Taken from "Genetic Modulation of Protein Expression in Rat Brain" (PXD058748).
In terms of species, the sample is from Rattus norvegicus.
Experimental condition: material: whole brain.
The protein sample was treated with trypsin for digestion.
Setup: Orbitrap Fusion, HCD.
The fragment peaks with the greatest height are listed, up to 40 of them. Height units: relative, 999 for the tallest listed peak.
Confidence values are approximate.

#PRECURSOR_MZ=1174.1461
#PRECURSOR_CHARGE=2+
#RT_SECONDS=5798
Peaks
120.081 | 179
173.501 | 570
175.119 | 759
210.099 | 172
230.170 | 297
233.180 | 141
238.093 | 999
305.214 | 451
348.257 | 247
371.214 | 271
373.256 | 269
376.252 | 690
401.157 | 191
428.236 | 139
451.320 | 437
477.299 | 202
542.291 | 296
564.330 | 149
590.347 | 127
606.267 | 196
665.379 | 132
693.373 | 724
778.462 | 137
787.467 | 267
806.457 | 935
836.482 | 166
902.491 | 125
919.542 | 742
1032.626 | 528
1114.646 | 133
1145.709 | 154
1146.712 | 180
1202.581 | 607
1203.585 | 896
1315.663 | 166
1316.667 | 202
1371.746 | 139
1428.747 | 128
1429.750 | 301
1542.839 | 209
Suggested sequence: (+304.21)-ATSELILLPVTGLEC(+57.02)VGDR
Posterior probability: 99%
PTMs: a TMTpro tag on the N-terminus and carbamidomethylation on C15
Chemical formula: C96[13C]7H176N24[15N]2O33S
Bond coverage: 10 of 18
Source protein: tRNA (34-2'-O)-methyltransferase regulator WDR6 (Wdr6, Q5XFW6)
Protein positions: 12-30
Precursor neutral mass: 2346.278 Da
Stretches of unproven order: P9-E14, C15-D18
What each peak is: [(175.12, "y1"), (305.21, "cleaved tag"), (348.26, "a1"), (376.25, "b1"), (477.30, "b2"), (564.33, "b3"), (606.27, "y5"), (665.38, "a4"), (693.37, "b4"), (778.46, "a5"), (806.46, "b5"), (919.54, "b6"), (1032.63, "b7"), (1145.71, "b8"), (1146.71, "b8 iso1"), (1202.58, "y11"), (1203.59, "y11 iso1"), (1315.66, "y12"), (1316.67, "y12 iso1"), (1428.75, "y13")]